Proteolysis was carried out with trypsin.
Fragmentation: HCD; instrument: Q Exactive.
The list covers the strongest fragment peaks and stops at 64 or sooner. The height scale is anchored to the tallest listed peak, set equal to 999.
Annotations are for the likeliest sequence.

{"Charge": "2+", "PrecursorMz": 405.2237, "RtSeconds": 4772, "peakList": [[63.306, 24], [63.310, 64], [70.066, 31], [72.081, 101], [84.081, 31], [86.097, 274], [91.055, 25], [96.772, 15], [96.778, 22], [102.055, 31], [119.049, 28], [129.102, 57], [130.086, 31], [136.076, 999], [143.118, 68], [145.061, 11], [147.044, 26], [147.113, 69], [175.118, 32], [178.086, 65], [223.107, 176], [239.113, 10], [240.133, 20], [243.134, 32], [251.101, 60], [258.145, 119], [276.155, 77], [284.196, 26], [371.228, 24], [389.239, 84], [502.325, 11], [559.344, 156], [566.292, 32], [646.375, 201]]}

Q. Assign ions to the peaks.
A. [(84.081, "immonium K-NH3"), (86.097, "immonium L/I"), (102.055, "immonium E"), (129.102, "y1-H2O"), (130.086, "y1-NH3"), (136.076, "immonium Y"), (145.061, "int. SG"), (147.113, "y1"), (223.107, "a2"), (243.134, "int. LE"), (251.101, "b2"), (258.145, "y2-H2O"), (276.155, "y2"), (284.196, "int. GIL"), (371.228, "y3-H2O"), (389.239, "y3"), (502.325, "y4"), (559.344, "y5"), (646.375, "y6")]

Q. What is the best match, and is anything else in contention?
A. {"YSGILEK": "secure"}

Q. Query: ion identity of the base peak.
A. The ion immonium Y accounts for m/z 136.076: the immonium ion of tyrosine.

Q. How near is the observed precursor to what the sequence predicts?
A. Referenced to the computed m/z of 405.2238, the error is -0.3 ppm.

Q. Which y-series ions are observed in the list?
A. y1, y2, y3, y4, y5 and y6.